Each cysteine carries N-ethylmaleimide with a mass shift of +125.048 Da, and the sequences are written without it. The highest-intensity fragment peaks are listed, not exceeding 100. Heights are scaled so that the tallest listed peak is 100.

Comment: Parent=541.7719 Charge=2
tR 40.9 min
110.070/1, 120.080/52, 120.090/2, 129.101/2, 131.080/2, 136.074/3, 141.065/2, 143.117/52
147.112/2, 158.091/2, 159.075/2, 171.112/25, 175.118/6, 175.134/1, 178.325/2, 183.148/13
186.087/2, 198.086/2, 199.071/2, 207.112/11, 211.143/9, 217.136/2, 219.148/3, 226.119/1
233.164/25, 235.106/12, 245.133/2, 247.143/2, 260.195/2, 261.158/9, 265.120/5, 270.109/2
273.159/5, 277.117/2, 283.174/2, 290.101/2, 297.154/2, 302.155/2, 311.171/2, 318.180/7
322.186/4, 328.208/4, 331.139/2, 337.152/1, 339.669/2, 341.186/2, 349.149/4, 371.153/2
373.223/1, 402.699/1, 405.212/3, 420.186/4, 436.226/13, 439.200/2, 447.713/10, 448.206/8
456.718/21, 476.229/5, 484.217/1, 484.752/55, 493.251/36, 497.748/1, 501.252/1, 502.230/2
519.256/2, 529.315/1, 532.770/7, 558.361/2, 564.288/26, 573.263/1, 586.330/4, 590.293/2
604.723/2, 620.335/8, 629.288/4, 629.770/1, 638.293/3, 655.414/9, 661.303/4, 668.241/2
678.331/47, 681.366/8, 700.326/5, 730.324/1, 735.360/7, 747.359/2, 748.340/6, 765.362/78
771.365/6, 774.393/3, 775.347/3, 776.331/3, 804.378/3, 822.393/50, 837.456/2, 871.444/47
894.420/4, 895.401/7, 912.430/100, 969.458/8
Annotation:
175.118 → y1 +R
322.186 → y2 +F
436.226 → y3 +N
493.251 → y4 +G
564.288 → y5 +A
678.331 → y6 +N
339.669 → y6²⁺
765.362 → y7 +S
912.430 → y8 +F
456.718 → y8²⁺
171.112 → b2 +AV
318.180 → b3 +F
405.212 → b4 +S
519.256 → b5 +N
590.293 → b6 +A
158.091 → y1-NH3
476.229 → y4-NH3
661.303 → y6-NH3
747.359 → y7-H2O
748.340 → y7-NH3
894.420 → y8-H2O
895.401 → y8-NH3
447.713 → y8-H2O²⁺
448.206 → y8-NH3²⁺
502.230 → b5-NH3
573.263 → b6-NH3
143.117 → a2
532.770 → parent-H2O²⁺
186.087 → int NA
207.112 → int FS-CO
219.148 → int VF-CO
235.106 → int FS
247.143 → int VF
331.139 → int FSN-H2O
349.149 → int FSN
420.186 → int FSNA
120.080 → imm(F)
Candidate: AVFSNAGNFR
ID confidence: 0.99
Close rivals: nothing close
PTMs: none; Chemical formula: C48H71N15O14; Monoisotopic mass: 1081.5305 Da; Precursor error: -1.1 ppm; Explained intensity: 61%; Backbone bonds with an ion: 8 of 9; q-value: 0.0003; Observed mass: 1081.529 Da; Specificity: one end was not made by the enzyme; Order taken from the database: A1-V2

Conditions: The study covers Yarrowia lipolytica and Rhodotorula toruloides. Recorded for this sample: strain: IFO0880; material: cells; method: label-free data-dependent acquisition, Orbitrap Fusion Lumos. Enzymatic digestion was performed using trypsin. Fragmented by HCD.